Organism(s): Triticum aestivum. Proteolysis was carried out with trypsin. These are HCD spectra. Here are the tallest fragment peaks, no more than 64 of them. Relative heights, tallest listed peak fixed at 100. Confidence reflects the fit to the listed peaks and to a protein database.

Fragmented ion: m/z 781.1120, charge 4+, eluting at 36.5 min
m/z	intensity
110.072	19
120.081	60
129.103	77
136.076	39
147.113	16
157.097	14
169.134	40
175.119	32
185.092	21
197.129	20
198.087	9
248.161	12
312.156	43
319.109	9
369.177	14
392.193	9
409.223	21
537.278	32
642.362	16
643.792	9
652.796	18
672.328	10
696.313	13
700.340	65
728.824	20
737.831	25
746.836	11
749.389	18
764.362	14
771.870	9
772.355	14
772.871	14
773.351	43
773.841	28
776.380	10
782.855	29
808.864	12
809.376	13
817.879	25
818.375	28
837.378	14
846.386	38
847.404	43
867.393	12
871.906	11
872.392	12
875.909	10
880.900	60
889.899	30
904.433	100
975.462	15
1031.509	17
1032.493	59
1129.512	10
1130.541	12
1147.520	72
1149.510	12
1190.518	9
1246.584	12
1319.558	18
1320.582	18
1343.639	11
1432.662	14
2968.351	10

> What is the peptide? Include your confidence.
#1 SPLDTEGHGTHTASTAAGSPVDGAGFYQYAR, probability 99%

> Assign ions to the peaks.
110.072 -> immonium H, 120.081 -> immonium F, 136.076 -> immonium Y, 157.097 -> a2, 169.134 -> int(PV-CO), 175.119 -> y1, 185.092 -> b2, 197.129 -> int(PV), 312.156 -> int(PVD), 369.177 -> int(PVDG), 392.193 -> y3-NH3, 409.223 -> y3, 537.278 -> y4, 643.792 -> b13-H2O^2, 652.796 -> b13^2, 672.328 -> y12^2, 696.313 -> b14^2, 700.340 -> y5, 737.831 -> b15-H2O^2, 746.836 -> b15^2, 773.351 -> b16-H2O^2, 808.864 -> b17-H2O^2, 809.376 -> a8, 817.879 -> b17^2, 818.375 -> b17^2 13C, 837.378 -> b8, 846.386 -> b18^2, 847.404 -> y6, 880.900 -> b19-H2O^2, 889.899 -> b19^2, 904.433 -> y7, 975.462 -> y8, 1032.493 -> y9, 1129.512 -> y10-H2O, 1147.520 -> y10, 1246.584 -> y11, 1343.639 -> y12

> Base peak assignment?
That peak, m/z 904.433, is y7: the last 7 residues (GFYQYAR), charge 1+.

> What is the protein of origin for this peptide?
Subtilisin-like protease (CFC21_094022, A0A9R1LM86), residues 225 to 255; number of other genes with the same peptide: 2.

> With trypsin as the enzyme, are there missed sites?
None were missed.